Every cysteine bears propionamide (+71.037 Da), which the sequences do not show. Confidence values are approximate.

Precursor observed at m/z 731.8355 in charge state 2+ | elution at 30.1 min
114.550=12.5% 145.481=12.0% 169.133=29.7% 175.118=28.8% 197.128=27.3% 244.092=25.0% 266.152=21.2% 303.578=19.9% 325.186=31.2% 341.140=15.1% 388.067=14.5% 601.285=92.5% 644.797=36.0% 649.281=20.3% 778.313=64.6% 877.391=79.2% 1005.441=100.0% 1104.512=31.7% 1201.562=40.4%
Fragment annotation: 175.118 y1 +R; 649.281 y5; 778.313 y6 +E; 877.391 y7 +V; 1005.441 y8 +Q; 1104.512 y9 +V; 1201.562 y10 +P; 601.285 y10^2; 644.797 y11^2 +S; 244.092 b3-18; 341.140 b4-18; 169.133 internal-PV-28; 197.128 internal-PV; 325.186 internal-PVQ
Ranked matches:
1. SSSPVQVEEESER - near certain
Monoisotopic mass: 1461.6583 Da
Explained intensity: 89%
Bond coverage: 8 of 12
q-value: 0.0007
Protein: Phosphatase and actin regulator 4 (PHACTR4, F1MCY2)
Order not shown by the fragments: E9-E12

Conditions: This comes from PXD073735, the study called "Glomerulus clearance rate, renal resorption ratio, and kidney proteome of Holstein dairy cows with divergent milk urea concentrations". Biological source: Bos taurus. Sample details: strain: German Holstein; material: kidney cortex and medulla; medium: total mixed ration, 15% crude protein. For digestion, trypsin was used. Tandem mass spectra were obtained on Q Exactive HF.